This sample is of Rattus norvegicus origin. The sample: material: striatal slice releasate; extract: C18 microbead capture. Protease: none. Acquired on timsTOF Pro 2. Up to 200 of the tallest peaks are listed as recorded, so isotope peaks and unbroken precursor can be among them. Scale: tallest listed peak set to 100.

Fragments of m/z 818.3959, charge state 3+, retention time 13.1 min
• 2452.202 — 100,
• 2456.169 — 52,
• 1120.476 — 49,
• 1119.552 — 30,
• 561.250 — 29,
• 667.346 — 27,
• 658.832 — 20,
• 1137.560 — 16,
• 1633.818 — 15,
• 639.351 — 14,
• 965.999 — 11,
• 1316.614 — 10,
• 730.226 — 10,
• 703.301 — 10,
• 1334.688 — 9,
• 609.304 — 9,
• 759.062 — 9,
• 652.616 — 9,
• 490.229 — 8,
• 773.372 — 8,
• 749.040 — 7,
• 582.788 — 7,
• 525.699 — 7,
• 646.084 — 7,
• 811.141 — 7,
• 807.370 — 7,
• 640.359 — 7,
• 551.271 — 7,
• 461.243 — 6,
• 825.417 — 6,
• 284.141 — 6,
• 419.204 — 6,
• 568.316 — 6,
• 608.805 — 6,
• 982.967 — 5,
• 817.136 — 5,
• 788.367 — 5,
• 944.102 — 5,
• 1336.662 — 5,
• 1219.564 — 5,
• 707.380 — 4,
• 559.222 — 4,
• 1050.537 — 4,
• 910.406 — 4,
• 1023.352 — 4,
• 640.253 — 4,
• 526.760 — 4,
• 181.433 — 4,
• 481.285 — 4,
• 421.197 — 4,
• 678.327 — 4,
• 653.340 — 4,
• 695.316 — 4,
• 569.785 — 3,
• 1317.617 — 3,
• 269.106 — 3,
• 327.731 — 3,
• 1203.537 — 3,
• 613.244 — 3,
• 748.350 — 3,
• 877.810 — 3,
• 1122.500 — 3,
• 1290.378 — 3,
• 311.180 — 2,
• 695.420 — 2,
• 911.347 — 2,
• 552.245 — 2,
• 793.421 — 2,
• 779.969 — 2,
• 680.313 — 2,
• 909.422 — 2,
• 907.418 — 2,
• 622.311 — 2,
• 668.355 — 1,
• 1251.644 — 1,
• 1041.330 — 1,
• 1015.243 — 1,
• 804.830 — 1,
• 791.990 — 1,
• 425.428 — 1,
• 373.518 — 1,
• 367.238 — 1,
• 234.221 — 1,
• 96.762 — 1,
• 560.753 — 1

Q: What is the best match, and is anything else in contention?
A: QRVPSAPGQESPVPDTESTAPM[Oxidation]R [99%]

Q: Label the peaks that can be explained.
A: y10 1120.476; b11-H2O 1119.552; b13++ 667.346; y12++ 658.832; b11 1137.560; b6 639.351; y12 1316.614; b12-NH3++ 609.304; y4 490.229; b15++ 773.372; y7 807.370; b6 isotope 640.359; b5-NH3 551.271; b9++ 461.243; y3 419.204; b5 568.316; b12-H2O++ 608.805; y11 1219.564; b14-NH3++ 707.380; b10 1050.537; b4 481.285; y6 678.327; y12 isotope 1317.617; b6-H2O++ 311.180; y10-NH3++ 552.245; b8 793.421; b6-NH3 622.311; y10++ 560.753